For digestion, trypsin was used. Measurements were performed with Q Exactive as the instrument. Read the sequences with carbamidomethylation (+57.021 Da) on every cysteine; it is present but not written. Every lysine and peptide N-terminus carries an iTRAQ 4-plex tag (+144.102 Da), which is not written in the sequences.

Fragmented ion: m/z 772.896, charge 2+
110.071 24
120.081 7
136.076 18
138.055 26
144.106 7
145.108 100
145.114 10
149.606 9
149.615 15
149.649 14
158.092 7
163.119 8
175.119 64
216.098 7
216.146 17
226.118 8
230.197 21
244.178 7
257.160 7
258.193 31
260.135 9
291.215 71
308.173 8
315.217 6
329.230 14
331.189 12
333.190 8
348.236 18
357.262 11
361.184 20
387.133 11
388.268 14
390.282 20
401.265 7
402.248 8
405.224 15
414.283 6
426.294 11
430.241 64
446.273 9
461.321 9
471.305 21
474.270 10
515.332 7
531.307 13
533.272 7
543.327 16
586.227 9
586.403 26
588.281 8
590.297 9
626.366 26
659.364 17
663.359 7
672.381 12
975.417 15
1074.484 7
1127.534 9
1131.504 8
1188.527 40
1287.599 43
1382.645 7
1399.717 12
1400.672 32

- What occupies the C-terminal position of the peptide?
  Arginine (R).

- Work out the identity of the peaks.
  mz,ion
175.12,y1 +R
588.28,y4 +SYY
975.42,y8
1074.48,y9 +V
1131.50,y10 +G
1188.53,y11 +G
1287.60,y12 +V
258.19,b1 +I
357.26,b2 +V
414.28,b3 +G
471.31,b4 +G
158.09,y1-NH3
230.20,a1
136.08,Imm-Y
145.11,cleaved tag

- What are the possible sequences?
  IVGGVSDANSYYR
Confidence in the match: 99%